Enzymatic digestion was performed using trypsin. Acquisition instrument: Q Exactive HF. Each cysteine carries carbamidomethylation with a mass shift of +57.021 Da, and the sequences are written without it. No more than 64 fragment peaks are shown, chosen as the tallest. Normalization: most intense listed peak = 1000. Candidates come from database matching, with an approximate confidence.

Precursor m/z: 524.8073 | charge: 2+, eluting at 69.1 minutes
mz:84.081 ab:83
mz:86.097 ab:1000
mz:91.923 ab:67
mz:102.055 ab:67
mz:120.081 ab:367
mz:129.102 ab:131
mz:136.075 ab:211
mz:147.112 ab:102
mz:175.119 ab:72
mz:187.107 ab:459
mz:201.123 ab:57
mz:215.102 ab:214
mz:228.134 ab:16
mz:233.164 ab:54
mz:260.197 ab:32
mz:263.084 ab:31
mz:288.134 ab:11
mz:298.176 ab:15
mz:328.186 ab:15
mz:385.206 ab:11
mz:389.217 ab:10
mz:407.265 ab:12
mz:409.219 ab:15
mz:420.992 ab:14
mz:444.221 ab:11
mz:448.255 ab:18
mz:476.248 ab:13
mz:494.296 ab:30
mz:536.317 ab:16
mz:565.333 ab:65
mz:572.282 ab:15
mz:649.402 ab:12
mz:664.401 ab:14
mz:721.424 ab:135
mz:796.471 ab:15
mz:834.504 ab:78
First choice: DVLGVASFLK
Match confidence: very high
Mods: none; Formula: C49H81N11O14; Precursor error: +3.4 ppm; Explained intensity: 79%; Bonds covered: 8 of 9
Assigned peaks:
mz:84.081 ab:83 <imm. K-NH3>
mz:86.097 ab:1000 <imm. L/I>
mz:91.923 ab:67 <?>
mz:102.055 ab:67 <?>
mz:120.081 ab:367 <imm. F>
mz:129.102 ab:131 <y1-H2O>
mz:136.075 ab:211 <?>
mz:147.112 ab:102 <y1>
mz:175.119 ab:72 <?>
mz:187.107 ab:459 <a2>
mz:201.123 ab:57 <?>
mz:215.102 ab:214 <b2>
mz:228.134 ab:16 <internal-GVA>
mz:233.164 ab:54 <?>
mz:260.197 ab:32 <y2>
mz:263.084 ab:31 <?>
mz:288.134 ab:11 <?>
mz:298.176 ab:15 <?>
mz:328.186 ab:15 <b3>
mz:385.206 ab:11 <b4>
mz:389.217 ab:10 <?>
mz:407.265 ab:12 <y3>
mz:409.219 ab:15 <?>
mz:420.992 ab:14 <?>
mz:444.221 ab:11 <?>
mz:448.255 ab:18 <?>
mz:476.248 ab:13 <?>
mz:494.296 ab:30 <y4>
mz:536.317 ab:16 <?>
mz:565.333 ab:65 <y5>
mz:572.282 ab:15 <?>
mz:649.402 ab:12 <?>
mz:664.401 ab:14 <y6>
mz:721.424 ab:135 <y7>
mz:796.471 ab:15 <?>
mz:834.504 ab:78 <y8>